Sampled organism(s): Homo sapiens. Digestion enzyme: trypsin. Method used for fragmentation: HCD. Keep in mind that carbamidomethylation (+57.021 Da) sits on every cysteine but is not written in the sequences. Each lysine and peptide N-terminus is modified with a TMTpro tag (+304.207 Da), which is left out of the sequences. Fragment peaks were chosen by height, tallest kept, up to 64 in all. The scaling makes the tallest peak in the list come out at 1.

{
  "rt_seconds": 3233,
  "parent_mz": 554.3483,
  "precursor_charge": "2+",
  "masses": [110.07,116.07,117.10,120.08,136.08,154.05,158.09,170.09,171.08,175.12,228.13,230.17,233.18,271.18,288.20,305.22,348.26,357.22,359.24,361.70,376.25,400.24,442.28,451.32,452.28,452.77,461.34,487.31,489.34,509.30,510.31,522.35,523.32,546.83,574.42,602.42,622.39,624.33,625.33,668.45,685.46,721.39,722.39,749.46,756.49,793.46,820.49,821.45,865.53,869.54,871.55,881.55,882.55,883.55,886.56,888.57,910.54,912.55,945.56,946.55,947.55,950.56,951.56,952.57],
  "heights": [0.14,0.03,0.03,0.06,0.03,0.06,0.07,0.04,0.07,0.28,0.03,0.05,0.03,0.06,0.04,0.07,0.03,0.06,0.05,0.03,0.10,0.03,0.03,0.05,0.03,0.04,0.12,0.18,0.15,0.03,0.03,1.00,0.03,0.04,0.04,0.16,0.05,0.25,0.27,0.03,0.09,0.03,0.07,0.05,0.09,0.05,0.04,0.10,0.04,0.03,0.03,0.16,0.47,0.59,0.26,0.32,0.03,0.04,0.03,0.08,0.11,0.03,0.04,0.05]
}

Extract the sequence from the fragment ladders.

Precursor at m/z 554.3483 and 2+, hence neutral mass 1106.682 Da.

Take water plus a proton (19.018) as the start and read the y series from the C-terminus:
y1 175.12: +156.10 = R
y2 288.20: +113.08 = L/I
y3 359.24: +71.04 = A
The gap from the last y ion to the whole peptide (MH+) is 748.45, which corresponds to a gap of unknown composition

Reading the b ions from the N-terminus, with a proton (1.007) as the start:
b1 376.25: +375.24 = A with the terminal +304.21
b2 489.34: +113.09 = L/I
b3 602.42: +113.08 = L/I
b4 749.46: +147.04 = M(+15.99)
b5 820.49: +71.03 = A
What remains between the final b ion and the whole peptide (MH+, less water)? 269.19 = possibly L/I + R (order not shown)

Match: AILM[Oxidation]ALR, calculated mass 1106.681 Da. Caveat: nothing in these steps tells L from I.

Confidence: confident, 99%
Identified fragments:
y1: 175.12
y2: 288.20
y3: 359.24
b1: 376.25
b2: 489.34
b3: 602.42
b4: 749.46
b5: 820.49
y1-NH3: 158.09
y2-NH3: 271.18
y4-CH4SO: 442.28
y6-CH4SO: 668.45
b4-CH4SO: 685.46
b5-CH4SO: 756.49
a1: 348.26
a2: 461.34
a3: 574.42
parent-CH4SO++: 522.35
tag ion: 305.22